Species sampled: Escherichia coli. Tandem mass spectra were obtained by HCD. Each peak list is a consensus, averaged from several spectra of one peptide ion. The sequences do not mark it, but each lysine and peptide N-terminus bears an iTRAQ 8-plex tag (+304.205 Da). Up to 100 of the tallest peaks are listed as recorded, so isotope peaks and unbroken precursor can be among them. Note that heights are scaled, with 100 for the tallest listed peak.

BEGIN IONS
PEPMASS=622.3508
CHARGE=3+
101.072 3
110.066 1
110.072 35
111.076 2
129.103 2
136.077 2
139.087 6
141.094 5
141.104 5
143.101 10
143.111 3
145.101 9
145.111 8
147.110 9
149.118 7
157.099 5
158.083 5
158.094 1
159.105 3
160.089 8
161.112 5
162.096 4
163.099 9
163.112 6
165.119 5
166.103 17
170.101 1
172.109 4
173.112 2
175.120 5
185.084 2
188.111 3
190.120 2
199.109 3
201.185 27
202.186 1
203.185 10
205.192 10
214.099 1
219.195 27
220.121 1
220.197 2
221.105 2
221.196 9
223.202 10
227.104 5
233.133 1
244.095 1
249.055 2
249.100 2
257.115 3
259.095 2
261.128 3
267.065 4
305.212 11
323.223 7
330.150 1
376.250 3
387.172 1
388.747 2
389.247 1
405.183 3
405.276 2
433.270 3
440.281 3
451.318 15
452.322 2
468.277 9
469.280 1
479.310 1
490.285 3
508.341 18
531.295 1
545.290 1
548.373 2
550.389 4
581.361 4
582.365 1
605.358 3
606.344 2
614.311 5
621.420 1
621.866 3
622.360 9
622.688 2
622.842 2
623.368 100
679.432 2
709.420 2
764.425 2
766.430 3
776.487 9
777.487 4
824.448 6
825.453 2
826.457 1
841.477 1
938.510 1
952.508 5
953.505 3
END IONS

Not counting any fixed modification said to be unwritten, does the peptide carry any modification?
Nope.

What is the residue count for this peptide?
Peptide length = 10 residues.

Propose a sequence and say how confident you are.
YIQDQHPEVK - 99%

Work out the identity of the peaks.
101.07 Imm-Q, 110.07 Imm-H, 111.08 Imm-H isotope, 136.08 Imm-Y, 305.21 intact tag, 388.75 y4 2+, 389.25 y4 2+ isotope, 440.28 a1, 451.32 y1, 452.32 y1 isotope, 468.28 b1, 469.28 b1 isotope, 545.29 b6 2+, 550.39 y2, 581.36 b2, 582.37 b2 isotope, 622.36 parent 3+, 622.69 parent 3+ isotope, 679.43 y3, 709.42 b3, 776.49 y4, 777.49 y4 isotope, 824.45 b4, 825.45 b4 isotope, 826.46 b4 2nd isotope, 952.51 b5, 953.51 b5 isotope

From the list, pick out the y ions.
y1, y2, y3 and y4.

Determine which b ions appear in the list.
b1, b2, b3, b4, b5 and b6.